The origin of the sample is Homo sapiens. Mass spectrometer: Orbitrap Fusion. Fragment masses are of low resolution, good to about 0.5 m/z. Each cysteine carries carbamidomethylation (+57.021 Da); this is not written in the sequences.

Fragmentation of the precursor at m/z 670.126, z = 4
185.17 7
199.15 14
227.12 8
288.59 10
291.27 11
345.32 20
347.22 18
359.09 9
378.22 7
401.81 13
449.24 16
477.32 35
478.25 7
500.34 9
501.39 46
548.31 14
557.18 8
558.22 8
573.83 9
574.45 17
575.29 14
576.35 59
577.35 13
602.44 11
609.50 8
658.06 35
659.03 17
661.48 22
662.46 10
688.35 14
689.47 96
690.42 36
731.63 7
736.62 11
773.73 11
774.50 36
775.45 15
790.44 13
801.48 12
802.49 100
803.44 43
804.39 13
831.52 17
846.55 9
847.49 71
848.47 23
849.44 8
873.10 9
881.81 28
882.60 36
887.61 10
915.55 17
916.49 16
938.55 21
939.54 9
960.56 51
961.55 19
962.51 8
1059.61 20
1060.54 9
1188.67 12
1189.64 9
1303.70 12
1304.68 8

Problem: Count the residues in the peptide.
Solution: A total of 24 residues.

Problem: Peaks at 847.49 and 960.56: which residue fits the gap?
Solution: Taking the difference yields 113.07, in agreement with leucine or isoleucine (L/I), residue mass 113.08.

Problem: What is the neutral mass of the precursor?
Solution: 2676.475 Da. Working: subtract the proton mass 1.00728 from the m/z, then multiply by 4.

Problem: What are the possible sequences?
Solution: R[+10.0083]PNVVLLLTDDQDEVLGGMTPLK[+8.0142]K[+8.0142] (prob. 99%)

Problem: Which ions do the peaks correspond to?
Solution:
288.59 b5²⁺
291.27 y2
345.32 b6²⁺
378.22 b3
401.81 b7²⁺
449.24 a4 or b8-H2O²⁺
477.32 b4
478.25 b4 13C
501.39 y4
548.31 a5
576.35 b5
577.35 b5 13C
602.44 y5
661.48 a6
688.35 b12²⁺
689.47 b6
690.42 b6 13C
736.62 b13-H2O²⁺
790.44 y7
802.49 b7
803.44 b7 13C
831.52 y15²⁺
847.49 y8
848.47 y8 13C
873.10 y16-H2O²⁺
881.81 y16²⁺
887.61 a8
915.55 b8
938.55 y17²⁺
960.56 y9
961.55 y9 13C
1059.61 y10
1060.54 y10 13C
1188.67 y11
1189.64 y11 13C
1303.70 y12
1304.68 y12 13C

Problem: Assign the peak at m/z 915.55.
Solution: Ion: b8. m/z: 915.55. Corresponds to the first 8 residues (RPNVVLLL), charge 1+.

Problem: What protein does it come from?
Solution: N-acetylglucosamine-6-sulfatase (GNS, P15586), residues 46 to 69.

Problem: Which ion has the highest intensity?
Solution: What appears at m/z 802.49 is b7, namely the first 7 residues (RPNVVLL), charge 1+.

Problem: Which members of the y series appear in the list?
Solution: y2, y4, y5, y7, y8, y9, y10, y11, y12, y15, y16 and y17.